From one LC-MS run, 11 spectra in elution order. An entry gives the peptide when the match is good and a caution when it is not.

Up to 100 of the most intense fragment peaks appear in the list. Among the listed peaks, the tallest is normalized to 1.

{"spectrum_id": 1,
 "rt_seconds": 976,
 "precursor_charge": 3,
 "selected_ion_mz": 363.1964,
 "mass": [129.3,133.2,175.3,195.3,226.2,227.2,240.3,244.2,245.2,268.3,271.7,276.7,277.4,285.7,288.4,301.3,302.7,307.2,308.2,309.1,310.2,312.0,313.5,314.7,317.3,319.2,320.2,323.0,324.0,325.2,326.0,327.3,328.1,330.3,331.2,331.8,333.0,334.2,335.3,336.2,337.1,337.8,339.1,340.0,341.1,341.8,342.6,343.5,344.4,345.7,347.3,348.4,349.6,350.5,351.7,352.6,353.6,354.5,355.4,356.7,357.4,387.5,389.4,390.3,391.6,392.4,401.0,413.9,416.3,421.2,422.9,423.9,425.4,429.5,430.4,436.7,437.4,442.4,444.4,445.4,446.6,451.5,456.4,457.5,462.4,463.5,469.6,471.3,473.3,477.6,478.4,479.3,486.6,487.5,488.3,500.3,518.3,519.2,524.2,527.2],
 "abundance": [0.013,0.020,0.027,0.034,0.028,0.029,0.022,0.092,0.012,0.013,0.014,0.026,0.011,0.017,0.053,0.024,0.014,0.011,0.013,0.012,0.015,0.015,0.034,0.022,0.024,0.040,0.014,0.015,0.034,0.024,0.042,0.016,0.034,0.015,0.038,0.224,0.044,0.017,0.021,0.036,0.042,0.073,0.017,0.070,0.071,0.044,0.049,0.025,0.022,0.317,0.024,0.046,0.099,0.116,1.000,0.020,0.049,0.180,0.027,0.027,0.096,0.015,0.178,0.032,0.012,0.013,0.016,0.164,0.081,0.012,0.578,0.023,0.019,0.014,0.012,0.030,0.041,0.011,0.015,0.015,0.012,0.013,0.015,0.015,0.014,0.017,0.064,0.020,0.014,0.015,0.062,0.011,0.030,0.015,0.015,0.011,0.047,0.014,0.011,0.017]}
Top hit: DQKPTETLR
P(correct): 98%
Precursor error: +0.4 ppm
Bonds covered: 4 of 8
Measured neutral mass: 1086.567 Da
Residues whose order the peaks leave open: D1-Q2, K3-E6
Fragment matches: 422.9 y7++; 389.4 y3+; 413.9 y7-H2O++; 350.5 b6++; 357.4 precursor-H2O+++; 244.2 b2+; 288.4 y2+; 390.3 y3+ isotope; 175.3 y1+

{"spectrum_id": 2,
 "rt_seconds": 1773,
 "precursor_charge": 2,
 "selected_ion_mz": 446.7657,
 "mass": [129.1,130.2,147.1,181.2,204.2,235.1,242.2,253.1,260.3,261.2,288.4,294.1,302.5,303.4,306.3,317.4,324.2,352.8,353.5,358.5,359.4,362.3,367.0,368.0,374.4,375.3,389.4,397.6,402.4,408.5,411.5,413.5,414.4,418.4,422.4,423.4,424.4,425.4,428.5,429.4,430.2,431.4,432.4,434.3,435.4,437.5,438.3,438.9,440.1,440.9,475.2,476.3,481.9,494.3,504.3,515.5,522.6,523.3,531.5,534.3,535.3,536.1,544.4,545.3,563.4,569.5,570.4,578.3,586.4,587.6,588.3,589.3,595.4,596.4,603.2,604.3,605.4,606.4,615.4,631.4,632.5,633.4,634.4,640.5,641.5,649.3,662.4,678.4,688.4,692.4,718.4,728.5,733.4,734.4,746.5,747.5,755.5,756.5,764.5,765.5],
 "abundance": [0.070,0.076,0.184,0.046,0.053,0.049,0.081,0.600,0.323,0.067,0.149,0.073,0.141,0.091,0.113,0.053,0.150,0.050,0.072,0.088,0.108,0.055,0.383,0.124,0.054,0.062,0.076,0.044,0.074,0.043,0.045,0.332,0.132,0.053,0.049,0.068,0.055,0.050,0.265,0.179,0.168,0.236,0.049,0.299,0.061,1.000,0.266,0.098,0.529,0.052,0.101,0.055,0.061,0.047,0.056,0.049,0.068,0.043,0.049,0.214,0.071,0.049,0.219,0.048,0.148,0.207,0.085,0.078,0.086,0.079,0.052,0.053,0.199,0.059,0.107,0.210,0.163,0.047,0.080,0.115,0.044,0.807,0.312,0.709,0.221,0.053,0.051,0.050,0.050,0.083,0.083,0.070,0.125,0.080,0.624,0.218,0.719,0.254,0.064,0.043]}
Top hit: HDAPIVLK
P(correct): 99%
Precursor error: -1.1 ppm
Bonds covered: 6 of 7
Measured neutral mass: 891.517 Da
Residues whose order the peaks leave open: P4-I5
Fragment matches: 437.5 precursor-H2O++; 633.4 b6+; 755.5 y7+; 640.5 y6+; 746.5 b7+; 253.1 b2+; 260.3 y2+; 634.4 b6+ isotope; 756.5 y7+ isotope; 641.5 y6+ isotope; 747.5 b7+ isotope; 534.3 b5+; 569.5 y5+; 147.1 y1+; 324.2 b3+; 359.4 y3+; 570.4 y5+ isotope; 718.4 a7+; 242.2 y2-H2O+; 615.4 b6-H2O+; 130.2 y1-NH3+; 535.3 b5+ isotope; 129.1 y1-H2O+; 728.5 b7-H2O+; 235.1 b2-H2O+

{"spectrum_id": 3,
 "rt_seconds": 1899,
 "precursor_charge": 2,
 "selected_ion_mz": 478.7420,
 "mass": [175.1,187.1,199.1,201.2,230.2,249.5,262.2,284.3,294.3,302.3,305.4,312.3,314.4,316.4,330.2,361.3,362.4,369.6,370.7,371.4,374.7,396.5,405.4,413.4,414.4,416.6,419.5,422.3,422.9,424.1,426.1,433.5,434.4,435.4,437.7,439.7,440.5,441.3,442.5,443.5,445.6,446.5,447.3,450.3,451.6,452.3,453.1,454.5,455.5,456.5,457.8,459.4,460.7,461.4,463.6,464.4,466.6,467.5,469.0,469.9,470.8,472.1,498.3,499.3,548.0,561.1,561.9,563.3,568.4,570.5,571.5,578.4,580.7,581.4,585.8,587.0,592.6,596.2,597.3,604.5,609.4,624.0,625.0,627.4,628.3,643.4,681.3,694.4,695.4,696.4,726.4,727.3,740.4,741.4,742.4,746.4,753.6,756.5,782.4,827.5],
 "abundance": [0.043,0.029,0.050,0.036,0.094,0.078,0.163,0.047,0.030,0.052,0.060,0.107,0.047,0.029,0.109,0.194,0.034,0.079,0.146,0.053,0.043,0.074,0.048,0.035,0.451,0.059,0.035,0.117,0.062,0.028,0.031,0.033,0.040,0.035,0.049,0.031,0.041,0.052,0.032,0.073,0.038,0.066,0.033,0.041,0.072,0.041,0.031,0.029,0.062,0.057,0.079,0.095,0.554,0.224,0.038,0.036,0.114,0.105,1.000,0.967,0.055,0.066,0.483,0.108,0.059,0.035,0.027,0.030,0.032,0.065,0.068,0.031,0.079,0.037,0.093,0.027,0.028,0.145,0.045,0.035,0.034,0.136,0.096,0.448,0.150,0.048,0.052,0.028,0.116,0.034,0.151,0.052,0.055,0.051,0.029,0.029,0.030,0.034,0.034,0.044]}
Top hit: [+42.0106]-SSLEHVSR
P(correct): 99%
Precursor error: -3.0 ppm
Bonds covered: 7 of 7
Protein match: Succinate dehydrogenase assembly factor 3 (CGI_10003910, K1PRJ9)
Protein's organism: Magallana gigas
Measured neutral mass: 955.469 Da
Residues whose order the peaks leave open: none
Fragment matches: 498.3 y4+; 414.4 y7++; 627.4 y5+; 361.3 y3+; 262.2 y2+; 628.3 y5+ isotope; 370.7 y6++; 596.2 b5+; 695.4 b6+; 330.2 b3+; 499.3 y4+ isotope; 312.3 b3-H2O+; 740.4 y6+; 302.3 a3+; 199.1 b2-H2O+; 597.3 b5+ isotope; 827.5 y7+; 175.1 y1+; 782.4 b7+; 609.4 y5-H2O+; 696.4 b6+ isotope; 362.4 y3+ isotope

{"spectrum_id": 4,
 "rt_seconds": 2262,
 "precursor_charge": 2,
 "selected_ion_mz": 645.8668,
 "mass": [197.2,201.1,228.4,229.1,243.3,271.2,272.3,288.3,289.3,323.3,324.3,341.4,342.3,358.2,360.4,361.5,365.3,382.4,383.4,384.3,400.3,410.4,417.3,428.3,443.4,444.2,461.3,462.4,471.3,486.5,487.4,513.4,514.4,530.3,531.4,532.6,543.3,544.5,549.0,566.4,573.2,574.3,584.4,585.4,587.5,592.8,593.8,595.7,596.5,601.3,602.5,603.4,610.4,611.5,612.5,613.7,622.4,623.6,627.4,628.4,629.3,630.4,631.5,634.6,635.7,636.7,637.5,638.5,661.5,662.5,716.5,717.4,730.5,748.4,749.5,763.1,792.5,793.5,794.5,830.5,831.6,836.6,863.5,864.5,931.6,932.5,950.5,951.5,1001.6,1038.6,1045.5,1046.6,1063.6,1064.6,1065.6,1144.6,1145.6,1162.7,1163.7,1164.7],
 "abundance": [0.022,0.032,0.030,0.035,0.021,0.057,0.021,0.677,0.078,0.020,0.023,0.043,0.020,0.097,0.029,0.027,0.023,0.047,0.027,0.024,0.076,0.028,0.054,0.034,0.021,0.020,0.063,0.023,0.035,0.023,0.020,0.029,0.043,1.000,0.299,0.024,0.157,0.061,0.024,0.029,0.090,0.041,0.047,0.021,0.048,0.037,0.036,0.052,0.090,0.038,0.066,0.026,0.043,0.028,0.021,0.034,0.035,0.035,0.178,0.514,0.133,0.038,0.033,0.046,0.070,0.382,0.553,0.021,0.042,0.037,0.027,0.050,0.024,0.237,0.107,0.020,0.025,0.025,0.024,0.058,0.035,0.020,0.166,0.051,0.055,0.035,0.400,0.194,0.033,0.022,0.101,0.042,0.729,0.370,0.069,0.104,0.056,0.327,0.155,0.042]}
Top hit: KVLSDSSLTNVK
P(correct): 99%
Precursor error: -0.0 ppm
Bonds covered: 11 of 11
Measured neutral mass: 1289.719 Da
Residues whose order the peaks leave open: none
Fragment matches: 1063.6 y10+; 950.5 y9+; 636.7 precursor-H2O++; 1064.6 y10+ isotope; 1162.7 y11+; 748.4 y7+; 951.5 y9+ isotope; 863.5 y8+; 543.3 b5+; 1163.7 y11+ isotope; 749.5 y7+ isotope; 1144.6 b11+; 1045.5 b10+; 400.3 a4+; 461.3 y4+; 544.5 b5+ isotope; 830.5 b8+; 931.6 b9+; 864.5 y8+ isotope; 717.4 b7+; 341.4 b3+; 661.5 y6+; 831.6 b8+ isotope; 229.1 y2-NH3+; 428.3 b4+; 730.5 y7-H2O+; 324.3 b3-NH3+; 462.4 y4+ isotope; 323.3 b3-H2O+

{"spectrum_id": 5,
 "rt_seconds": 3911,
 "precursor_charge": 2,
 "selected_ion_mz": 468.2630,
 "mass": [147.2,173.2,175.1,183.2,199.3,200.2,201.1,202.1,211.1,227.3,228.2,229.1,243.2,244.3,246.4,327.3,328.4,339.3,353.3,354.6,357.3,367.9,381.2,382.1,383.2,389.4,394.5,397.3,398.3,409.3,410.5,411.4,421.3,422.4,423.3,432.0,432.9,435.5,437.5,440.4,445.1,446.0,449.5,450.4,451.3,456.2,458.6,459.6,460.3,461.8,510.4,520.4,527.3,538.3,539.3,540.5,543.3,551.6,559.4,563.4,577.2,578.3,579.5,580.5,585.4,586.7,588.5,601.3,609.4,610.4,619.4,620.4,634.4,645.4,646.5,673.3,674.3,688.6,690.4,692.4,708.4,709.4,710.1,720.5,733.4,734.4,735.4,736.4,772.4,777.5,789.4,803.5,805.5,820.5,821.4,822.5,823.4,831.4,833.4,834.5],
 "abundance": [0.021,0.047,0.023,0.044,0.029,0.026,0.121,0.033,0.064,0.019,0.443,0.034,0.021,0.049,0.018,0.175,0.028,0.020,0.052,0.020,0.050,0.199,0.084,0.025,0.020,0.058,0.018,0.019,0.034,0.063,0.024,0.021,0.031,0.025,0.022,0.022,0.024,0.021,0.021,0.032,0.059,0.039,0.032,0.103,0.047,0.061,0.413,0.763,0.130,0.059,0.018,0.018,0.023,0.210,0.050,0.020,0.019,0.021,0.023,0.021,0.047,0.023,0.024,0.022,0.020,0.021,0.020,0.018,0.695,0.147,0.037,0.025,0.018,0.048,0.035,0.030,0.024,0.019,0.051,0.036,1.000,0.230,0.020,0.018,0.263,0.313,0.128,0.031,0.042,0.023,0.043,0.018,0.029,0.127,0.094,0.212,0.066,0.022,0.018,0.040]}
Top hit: INVAEYVK
P(correct): 99%
Precursor error: -1.0 ppm
Bonds covered: 6 of 7
Measured neutral mass: 934.511 Da
Residues whose order the peaks leave open: Y6-V7
Fragment matches: 708.4 y6+; 459.6 precursor-H2O++; 609.4 y5+; 228.2 b2+; 709.4 y6+ isotope; 822.5 y7+; 538.3 y4+; 327.3 b3+; 610.4 y5+ isotope; 381.2 b4-NH3+; 823.4 y7+ isotope; 211.1 b2-NH3+; 409.3 y3+; 539.3 y4+ isotope; 789.4 b7+; 772.4 b7-NH3+; 398.3 b4+; 673.3 b6-NH3+; 805.5 y7-NH3+; 382.1 b4-NH3+ isotope; 410.5 y3+ isotope; 527.3 b5+; 147.2 y1+

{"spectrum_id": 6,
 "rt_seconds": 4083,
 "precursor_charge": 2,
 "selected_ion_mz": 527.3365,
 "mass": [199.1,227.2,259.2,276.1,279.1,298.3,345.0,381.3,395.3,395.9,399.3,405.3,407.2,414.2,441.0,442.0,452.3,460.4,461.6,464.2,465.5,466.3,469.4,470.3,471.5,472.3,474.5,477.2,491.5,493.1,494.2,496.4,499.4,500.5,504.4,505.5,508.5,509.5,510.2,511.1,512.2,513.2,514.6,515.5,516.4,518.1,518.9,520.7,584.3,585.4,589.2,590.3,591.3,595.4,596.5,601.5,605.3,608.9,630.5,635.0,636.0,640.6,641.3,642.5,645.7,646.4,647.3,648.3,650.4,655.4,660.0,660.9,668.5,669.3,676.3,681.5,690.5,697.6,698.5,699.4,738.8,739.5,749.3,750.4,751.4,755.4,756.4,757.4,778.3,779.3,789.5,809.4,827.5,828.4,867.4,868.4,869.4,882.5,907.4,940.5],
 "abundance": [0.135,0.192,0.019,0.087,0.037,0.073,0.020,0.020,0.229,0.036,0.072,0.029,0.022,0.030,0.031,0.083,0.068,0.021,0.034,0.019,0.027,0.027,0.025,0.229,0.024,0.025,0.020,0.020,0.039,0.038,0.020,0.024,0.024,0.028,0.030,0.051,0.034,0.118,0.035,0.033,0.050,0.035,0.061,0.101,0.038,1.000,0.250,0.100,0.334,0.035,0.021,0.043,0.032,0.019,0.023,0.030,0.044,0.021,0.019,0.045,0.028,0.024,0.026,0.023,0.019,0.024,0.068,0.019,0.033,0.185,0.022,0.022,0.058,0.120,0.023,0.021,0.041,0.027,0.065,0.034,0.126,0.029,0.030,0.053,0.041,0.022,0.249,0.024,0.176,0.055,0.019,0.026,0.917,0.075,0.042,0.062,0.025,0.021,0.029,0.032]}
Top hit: ILATAPINIK
P(correct): 99%
Precursor error: -0.9 ppm
Bonds covered: 4 of 9
Measured neutral mass: 1052.658 Da
Residues whose order the peaks leave open: P6-K10
Fragment matches: 518.1 precursor-H2O++; 827.5 y8+; 584.3 y5+; 756.4 y7+; 470.3 b5+; 227.2 b2+; 655.4 y6+; 199.1 a2+; 828.4 y8+ isotope; 298.3 b3+; 399.3 b4+; 452.3 b5-H2O+; 585.4 y5+ isotope; 757.4 y7+ isotope; 471.5 b5+ isotope; 381.3 b4-H2O+

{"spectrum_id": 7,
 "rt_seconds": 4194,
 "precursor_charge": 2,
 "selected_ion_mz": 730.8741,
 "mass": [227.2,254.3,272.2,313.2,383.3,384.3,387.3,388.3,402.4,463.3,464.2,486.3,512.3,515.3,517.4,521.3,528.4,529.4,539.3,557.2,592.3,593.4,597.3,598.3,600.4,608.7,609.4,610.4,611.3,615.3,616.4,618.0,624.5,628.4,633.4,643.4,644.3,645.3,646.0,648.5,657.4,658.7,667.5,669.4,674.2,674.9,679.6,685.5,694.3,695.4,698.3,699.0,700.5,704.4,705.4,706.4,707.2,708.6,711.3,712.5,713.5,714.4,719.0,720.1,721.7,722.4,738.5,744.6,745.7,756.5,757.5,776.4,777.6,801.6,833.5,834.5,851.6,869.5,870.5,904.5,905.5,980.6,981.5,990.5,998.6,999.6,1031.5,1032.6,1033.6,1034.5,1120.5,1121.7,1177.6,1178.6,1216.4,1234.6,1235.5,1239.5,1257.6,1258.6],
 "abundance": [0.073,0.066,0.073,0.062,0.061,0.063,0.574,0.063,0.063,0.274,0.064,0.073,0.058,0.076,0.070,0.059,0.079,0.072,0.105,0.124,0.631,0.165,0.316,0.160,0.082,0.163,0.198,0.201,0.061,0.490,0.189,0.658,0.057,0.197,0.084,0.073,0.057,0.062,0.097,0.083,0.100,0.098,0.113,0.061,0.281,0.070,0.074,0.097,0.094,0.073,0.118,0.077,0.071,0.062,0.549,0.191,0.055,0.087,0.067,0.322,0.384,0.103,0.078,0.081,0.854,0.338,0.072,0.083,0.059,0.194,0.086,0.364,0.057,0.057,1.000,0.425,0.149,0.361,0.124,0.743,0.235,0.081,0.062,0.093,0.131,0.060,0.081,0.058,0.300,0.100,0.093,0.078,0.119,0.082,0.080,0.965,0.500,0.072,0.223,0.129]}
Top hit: LIGGSEAGAIEC[+57.0215]VGK
P(correct): 99%
Precursor error: -0.3 ppm
Bonds covered: 11 of 14
Measured neutral mass: 1459.734 Da
Residues whose order the peaks leave open: C12-V13, G14-K15
Fragment matches: 833.5 y8+; 1234.6 y13+; 721.7 precursor-H2O++; 904.5 y9+; 618.0 y13++; 592.3 y5+; 705.4 y6+; 1235.5 y13+ isotope; 834.5 y8+ isotope; 776.4 y7+; 869.5 b10+; 1033.6 y10+; 463.3 y4+; 905.5 y9+ isotope; 1257.6 b13+; 610.4 b7-H2O+; 628.4 b7+; 756.5 b9+; 706.4 y6+ isotope; 593.4 y5+ isotope; 851.6 b10-H2O+; 998.6 b11+; 1258.6 b13+ isotope; 870.5 b10+ isotope; 1177.6 y12+; 667.5 b8-H2O+; 539.3 b6-H2O+; 1034.5 y10+ isotope; 1120.5 y11+; 757.5 b9+ isotope; 1178.6 y12+ isotope; 600.4 a7+; 980.6 b11-H2O+; 1121.7 y11+ isotope; 227.2 b2+; 1239.5 b13-H2O+; 738.5 b9-H2O+; 517.4 y10++; 464.2 y4+ isotope; 313.2 a4+; 981.5 b11-H2O+ isotope; 611.3 b7-H2O+ isotope; 999.6 b11+ isotope; 777.6 y7+ isotope

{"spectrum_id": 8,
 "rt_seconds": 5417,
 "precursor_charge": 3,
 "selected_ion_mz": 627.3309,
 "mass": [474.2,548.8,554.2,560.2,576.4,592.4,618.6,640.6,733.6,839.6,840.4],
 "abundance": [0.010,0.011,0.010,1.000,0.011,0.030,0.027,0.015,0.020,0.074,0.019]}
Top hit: SDPDWKPPPEAVVTLTK
P(correct): 90%
Precursor error: -1.0 ppm
Bonds covered: 1 of 16
Protein match: Protein disulfide-isomerase (CGI_10019057, K1QCC9)
Protein's organism: Magallana gigas
Measured neutral mass: 1878.971 Da
Residues whose order the peaks leave open: S1-D2, P3-K17
Fragment matches: 560.2 y15+++; 839.6 y15++; 592.4 y16-H2O+++

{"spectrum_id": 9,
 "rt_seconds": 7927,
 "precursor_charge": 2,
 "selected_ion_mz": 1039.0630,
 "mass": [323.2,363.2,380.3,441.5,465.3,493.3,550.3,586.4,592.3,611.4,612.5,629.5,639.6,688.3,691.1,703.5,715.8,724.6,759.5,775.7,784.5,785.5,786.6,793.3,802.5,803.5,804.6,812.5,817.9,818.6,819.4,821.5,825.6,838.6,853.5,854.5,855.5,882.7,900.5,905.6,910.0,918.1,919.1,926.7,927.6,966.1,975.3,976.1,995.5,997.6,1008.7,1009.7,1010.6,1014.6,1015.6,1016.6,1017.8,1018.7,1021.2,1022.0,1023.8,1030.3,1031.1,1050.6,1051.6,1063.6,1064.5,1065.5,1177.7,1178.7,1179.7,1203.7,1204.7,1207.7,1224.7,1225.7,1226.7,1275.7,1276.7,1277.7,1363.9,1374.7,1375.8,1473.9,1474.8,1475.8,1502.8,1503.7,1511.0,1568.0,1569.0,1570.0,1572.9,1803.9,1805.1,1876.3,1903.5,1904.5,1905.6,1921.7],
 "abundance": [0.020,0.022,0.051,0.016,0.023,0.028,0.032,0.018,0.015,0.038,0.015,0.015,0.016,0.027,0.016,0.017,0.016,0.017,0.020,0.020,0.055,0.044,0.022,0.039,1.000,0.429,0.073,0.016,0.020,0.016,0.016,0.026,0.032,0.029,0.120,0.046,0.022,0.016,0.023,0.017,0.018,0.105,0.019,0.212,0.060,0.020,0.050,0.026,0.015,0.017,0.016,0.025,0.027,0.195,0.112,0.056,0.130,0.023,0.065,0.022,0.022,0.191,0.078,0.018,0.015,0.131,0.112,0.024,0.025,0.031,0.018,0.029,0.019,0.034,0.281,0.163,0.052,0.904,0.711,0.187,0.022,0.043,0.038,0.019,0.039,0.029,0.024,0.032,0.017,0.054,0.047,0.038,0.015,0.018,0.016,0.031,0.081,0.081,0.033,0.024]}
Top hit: [-17.0265]-QNPGIGFRPIPDVQSTLVR
P(correct): 99%
Precursor error: -0.1 ppm
Bonds covered: 11 of 18
Measured neutral mass: 2076.111 Da
Residues whose order the peaks leave open: Q1-N2, F7-R8, P9-I10, P11-D12, S15-L17, V18-R19
Fragment matches: 802.5 y7+; 1275.7 b12+; 1276.7 b12+ isotope; 803.5 y7+ isotope; 1224.7 y11+; 926.7 y17++; 1014.6 y9+; 1030.3 precursor-H2O++; 1225.7 y11+ isotope; 1063.6 b10+; 853.5 b8+; 1064.5 b10+ isotope; 1015.6 y9+ isotope; 784.5 y7-H2O+; 1568.0 y14-NH3+; 380.3 b4+; 1569.0 y14-NH3+ isotope; 854.5 b8+ isotope; 1374.7 b13+; 1474.8 a14+; 1375.8 b13+ isotope; 1207.7 y11-NH3+; 825.6 a8+; 550.3 b6+; 493.3 b5+; 1502.8 b14+; 465.3 a5+; 900.5 y8-NH3+; 1363.9 y12-NH3+; 363.2 b4-NH3+; 323.2 b3+; 1803.9 b17+; 1805.1 b17+ isotope

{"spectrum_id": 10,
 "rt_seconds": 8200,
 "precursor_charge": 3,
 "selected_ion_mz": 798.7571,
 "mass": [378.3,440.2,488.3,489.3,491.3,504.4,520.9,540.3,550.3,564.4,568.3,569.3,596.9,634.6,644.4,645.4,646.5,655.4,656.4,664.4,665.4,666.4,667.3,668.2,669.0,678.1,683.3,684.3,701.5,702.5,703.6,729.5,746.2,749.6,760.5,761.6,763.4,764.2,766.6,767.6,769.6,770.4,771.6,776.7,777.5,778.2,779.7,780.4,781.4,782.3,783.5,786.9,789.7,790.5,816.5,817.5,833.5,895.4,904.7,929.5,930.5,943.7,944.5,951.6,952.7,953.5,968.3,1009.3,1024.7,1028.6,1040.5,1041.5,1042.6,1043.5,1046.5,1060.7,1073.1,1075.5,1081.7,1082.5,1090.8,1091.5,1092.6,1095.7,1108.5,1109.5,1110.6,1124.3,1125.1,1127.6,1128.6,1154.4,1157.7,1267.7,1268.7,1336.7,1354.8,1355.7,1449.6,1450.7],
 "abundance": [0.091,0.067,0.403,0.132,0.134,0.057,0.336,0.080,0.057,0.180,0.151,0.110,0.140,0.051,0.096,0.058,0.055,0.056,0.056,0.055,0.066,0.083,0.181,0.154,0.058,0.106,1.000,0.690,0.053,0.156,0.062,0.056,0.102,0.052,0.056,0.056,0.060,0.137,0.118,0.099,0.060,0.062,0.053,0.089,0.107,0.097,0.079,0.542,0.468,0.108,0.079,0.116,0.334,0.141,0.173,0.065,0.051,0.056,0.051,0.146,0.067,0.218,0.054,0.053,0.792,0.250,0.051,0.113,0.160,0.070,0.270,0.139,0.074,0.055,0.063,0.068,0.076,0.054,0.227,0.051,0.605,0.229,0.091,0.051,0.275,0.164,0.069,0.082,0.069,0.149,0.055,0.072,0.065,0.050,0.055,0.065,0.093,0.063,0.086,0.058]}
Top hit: TIYLPGTSASYISPQINQIAEK
P(correct): 50%
Runners-up: TIYLPGTSASYLSPQINQIAEK (prob. 50%)
The I/L forms fit the peaks equally well.
Measured neutral mass: 2393.249 Da
Fragment matches, taking the likeliest candidate: 952.7 y18++; 1090.8 y20++; 520.9 y9++; 1040.5 y9+; 1081.7 y20-H2O++; 943.7 y8+ or y18-H2O++; 564.4 y10++; 1024.7 b19++; 702.5 y6+ or y12++; 1127.6 y10+; 1041.5 y9+ isotope; 491.3 b4+; 1009.3 y19++; 678.1 b13++; 746.2 y13++; 1354.8 b13+; 378.3 b3+; 1336.7 b13-H2O+; 1355.7 b13+ isotope; 1128.6 y10+ isotope; 833.5 b8+; 1267.7 b12+

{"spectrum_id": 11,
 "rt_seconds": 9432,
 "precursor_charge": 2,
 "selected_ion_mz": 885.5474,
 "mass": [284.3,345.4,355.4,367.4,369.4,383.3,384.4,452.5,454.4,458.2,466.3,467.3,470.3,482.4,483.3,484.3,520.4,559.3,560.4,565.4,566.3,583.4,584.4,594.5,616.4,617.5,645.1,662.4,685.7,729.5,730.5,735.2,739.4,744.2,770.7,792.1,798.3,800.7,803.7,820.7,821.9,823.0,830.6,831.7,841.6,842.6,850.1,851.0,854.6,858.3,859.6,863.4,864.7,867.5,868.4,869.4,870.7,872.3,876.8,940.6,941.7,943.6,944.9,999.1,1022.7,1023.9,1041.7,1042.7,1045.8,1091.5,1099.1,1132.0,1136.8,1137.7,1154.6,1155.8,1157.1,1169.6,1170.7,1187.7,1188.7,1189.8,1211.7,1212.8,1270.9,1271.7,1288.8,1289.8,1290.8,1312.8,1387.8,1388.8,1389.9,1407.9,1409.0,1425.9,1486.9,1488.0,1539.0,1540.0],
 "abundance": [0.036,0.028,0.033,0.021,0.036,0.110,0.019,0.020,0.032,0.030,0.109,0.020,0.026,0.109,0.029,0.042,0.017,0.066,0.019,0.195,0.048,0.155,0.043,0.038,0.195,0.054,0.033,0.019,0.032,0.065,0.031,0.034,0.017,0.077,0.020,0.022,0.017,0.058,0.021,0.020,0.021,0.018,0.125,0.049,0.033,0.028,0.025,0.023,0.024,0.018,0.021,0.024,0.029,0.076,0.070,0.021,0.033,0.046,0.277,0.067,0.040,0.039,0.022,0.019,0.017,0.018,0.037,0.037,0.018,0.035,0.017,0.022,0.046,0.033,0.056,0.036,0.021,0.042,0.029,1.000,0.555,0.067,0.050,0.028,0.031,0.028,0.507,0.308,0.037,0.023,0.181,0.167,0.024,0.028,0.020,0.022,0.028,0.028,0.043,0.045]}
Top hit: VAIVVTPFLTLGTILGR
P(correct): 99%
Precursor error: -0.7 ppm
Bonds covered: 12 of 16
Protein match: Essential MCU regulator, mitochondrial (A0A8W8KPV1)
Protein's organism: Magallana gigas
Measured neutral mass: 1769.080 Da
Residues whose order the peaks leave open: V1-I3, P7-F8, G16-R17
Fragment matches: 1187.7 y11+; 1188.7 y11+ isotope; 1288.8 y12+; 1289.8 y12+ isotope; 876.8 precursor-H2O++; 565.4 b6-H2O+; 616.4 y6+; 1387.8 y13+; 1388.8 y13+ isotope; 583.4 b6+; 830.6 y8+; 383.3 b4+; 482.4 b5+; 940.6 b9+; 559.3 y5+; 729.5 y7+; 617.5 y6+ isotope; 1211.7 b12+; 831.7 y8+ isotope; 566.3 b6-H2O+ isotope; 1136.8 b11-H2O+; 1540.0 b15+ isotope; 584.4 b6+ isotope; 1539.0 b15+; 941.7 b9+ isotope; 943.6 y9+; 1041.7 b10+; 284.3 b3+; 355.4 a4+; 1137.7 b11-H2O+ isotope; 454.4 a5+; 730.5 y7+ isotope; 1270.9 y12-H2O+; 458.2 y4+; 483.3 b5+ isotope; 1407.9 b14-H2O+; 1212.8 b12+ isotope; 1486.9 y14+; 345.4 y3+; 1488.0 y14+ isotope; 1312.8 b13+; 1425.9 b14+; 1409.0 b14-H2O+ isotope; 384.4 b4+ isotope; 560.4 y5+ isotope

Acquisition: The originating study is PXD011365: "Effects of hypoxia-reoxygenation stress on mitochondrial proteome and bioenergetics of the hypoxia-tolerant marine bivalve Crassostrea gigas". The analysed material came from Magallana gigas. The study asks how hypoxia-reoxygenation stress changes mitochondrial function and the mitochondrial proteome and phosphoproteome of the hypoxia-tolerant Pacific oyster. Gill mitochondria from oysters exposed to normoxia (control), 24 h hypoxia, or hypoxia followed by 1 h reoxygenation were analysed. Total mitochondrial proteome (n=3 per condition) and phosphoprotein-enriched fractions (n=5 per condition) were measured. The sample: material: gill mitochondria; extract: phosphoprotein-enriched mitochondrial proteins. The digest was prepared with trypsin. The fragmentation method was CID. Fragments were measured at unit resolution, so match them within 0.5 m/z.